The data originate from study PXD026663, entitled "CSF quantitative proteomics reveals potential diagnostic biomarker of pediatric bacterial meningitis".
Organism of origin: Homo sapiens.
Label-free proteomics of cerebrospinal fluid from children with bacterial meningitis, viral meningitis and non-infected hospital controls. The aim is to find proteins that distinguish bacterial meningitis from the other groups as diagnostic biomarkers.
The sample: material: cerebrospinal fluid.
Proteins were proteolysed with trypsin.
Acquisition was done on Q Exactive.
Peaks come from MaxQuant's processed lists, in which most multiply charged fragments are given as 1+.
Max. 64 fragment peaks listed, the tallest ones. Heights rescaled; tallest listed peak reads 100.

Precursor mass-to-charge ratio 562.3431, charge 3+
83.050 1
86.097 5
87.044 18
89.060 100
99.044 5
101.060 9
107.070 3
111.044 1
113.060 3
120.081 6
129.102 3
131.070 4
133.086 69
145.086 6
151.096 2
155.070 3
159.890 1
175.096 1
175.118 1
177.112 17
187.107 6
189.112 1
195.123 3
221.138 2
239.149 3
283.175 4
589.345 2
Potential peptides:
1. KKPTENVLIFLINR 60%
Precursor neutral mass: 1684.007 Da
Fragment annotation: 86.097 -> immonium L/I; 120.081 -> immonium F; 129.102 -> b2(2+); 145.086 -> y2(2+); 175.118 -> y1